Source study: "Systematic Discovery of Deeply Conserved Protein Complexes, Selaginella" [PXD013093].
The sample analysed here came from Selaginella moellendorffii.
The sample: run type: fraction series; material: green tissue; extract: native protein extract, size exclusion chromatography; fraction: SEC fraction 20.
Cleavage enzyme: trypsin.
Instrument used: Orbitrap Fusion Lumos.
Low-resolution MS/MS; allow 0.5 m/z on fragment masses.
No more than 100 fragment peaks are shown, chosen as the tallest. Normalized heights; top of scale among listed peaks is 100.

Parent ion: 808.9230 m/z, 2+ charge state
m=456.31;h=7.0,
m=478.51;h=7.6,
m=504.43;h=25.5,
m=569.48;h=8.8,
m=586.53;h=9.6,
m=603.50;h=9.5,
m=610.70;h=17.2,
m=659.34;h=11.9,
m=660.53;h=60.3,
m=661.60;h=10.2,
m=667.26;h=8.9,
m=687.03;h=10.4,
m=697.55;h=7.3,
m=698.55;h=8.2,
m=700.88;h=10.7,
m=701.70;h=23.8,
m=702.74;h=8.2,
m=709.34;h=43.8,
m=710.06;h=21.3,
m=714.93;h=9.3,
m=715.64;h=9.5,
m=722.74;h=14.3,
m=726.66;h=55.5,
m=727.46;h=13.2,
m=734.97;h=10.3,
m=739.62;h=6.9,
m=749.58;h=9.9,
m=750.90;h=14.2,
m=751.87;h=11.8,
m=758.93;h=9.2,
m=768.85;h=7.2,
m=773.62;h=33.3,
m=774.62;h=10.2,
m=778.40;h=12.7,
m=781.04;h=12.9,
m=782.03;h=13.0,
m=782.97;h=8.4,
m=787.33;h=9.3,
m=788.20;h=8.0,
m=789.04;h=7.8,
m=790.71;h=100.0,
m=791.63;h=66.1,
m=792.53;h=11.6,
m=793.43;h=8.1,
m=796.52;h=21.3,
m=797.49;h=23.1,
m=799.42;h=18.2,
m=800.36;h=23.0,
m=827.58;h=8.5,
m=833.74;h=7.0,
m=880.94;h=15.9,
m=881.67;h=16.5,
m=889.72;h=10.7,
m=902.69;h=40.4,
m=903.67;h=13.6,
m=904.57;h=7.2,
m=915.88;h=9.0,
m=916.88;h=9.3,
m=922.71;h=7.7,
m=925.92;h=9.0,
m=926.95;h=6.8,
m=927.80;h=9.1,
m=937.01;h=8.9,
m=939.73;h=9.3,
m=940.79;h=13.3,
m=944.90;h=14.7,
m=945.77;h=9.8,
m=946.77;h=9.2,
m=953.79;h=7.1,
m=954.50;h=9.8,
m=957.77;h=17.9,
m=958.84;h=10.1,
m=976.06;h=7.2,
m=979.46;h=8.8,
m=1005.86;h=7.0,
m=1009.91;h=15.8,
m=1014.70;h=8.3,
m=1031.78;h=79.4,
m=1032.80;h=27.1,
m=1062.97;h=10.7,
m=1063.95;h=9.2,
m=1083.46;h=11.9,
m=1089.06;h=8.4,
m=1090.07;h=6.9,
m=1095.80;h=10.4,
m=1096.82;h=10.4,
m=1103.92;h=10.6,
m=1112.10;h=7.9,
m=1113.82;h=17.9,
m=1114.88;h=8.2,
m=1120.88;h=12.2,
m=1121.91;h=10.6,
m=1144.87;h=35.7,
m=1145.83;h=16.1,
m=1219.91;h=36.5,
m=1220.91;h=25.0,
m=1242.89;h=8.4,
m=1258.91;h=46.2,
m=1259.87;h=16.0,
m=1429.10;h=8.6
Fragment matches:
* 504.43 = y4
* 603.50 = y5 +V
* 660.53 = y6 +G
* 773.62 = y7 +L
* 902.69 = y8 +E
* 1031.78 = y9 +E
* 1144.87 = y10 +L
* 1258.91 = y11 +N
* 1429.10 = y13 +GL
* 586.53 = b6
* 715.64 = b7 +E
* 957.77 = b9 +EL
* 1014.70 = b10 +G
* 1113.82 = b11 +V
* 1242.89 = b12 +E
* 456.31 = b5-NH3
* 569.48 = b6-NH3
* 697.55 = b7-H2O
* 698.55 = b7-NH3
* 827.58 = b8-NH3
* 939.73 = b9-H2O
* 1095.80 = b11-H2O
* 800.36 = prec-H2O 2+
* 661.60 = y6 iso1
* 774.62 = y7 iso1
* 903.67 = y8 iso1
* 958.84 = b9 iso1
* 1032.80 = y9 iso1
* 1114.88 = b11 iso1
* 1145.83 = y10 iso1
* 1259.87 = y11 iso1
Plausible peptides:
1. TSGLNLEELGVELDK (99%)
Modified residues: none; Formula: C69H117N17O27; Precursor error: +0.6 ppm; Matched intensity: 37%; Backbone bonds with an ion: 10 of 14